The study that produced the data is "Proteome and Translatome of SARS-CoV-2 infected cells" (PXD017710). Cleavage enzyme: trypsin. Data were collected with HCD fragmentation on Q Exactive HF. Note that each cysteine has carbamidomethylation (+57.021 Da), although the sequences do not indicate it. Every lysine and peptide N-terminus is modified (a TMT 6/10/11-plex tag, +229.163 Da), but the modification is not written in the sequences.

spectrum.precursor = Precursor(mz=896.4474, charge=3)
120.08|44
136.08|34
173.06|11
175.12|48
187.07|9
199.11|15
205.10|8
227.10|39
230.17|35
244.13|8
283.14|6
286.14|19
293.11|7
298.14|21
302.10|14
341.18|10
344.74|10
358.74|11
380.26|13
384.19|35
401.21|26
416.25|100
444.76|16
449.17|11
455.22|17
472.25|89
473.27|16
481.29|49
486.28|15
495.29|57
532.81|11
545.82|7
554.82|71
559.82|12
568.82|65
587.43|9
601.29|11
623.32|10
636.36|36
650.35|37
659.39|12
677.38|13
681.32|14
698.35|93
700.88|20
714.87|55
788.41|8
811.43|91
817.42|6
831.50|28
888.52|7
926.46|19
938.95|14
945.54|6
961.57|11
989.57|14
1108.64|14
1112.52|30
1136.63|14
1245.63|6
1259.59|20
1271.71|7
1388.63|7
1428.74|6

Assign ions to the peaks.
120.08 -> imm F; 136.08 -> imm Y; 173.06 -> int. DG; 175.12 -> y1; 187.07 -> int. GE; 199.11 -> int. PE-CO; 205.10 -> int. FG; 227.10 -> int. PE; 230.17 -> whole tag; 293.11 -> int. YE; 298.14 -> int. PEA; 302.10 -> int. EDG; 358.74 -> b2(2+); 384.19 -> y3-NH3; 401.21 -> y3; 416.25 -> b3(2+); 444.76 -> b4(2+); 449.17 -> int. FGED; 455.22 -> y4-NH3; 472.25 -> y4; 486.28 -> b5-H2O(2+); 495.29 -> b5(2+); 559.82 -> b6-H2O(2+); 568.82 -> b6(2+); 587.43 -> b1; 601.29 -> y5; 650.35 -> b7(2+); 681.32 -> y6-NH3; 698.35 -> y6; 714.87 -> b8(2+); 788.41 -> b9(2+); 811.43 -> y7; 831.50 -> b3; 888.52 -> b4; 926.46 -> y8; 938.95 -> b12(2+); 961.57 -> a5; 989.57 -> b5; 1108.64 -> a6; 1112.52 -> y10; 1136.63 -> b6; 1259.59 -> y11; 1388.63 -> y12; 1428.74 -> b8

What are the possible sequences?
KEDGTFYEFGEDIPEAPER
Estimated probability: 99%
Competing matches: none found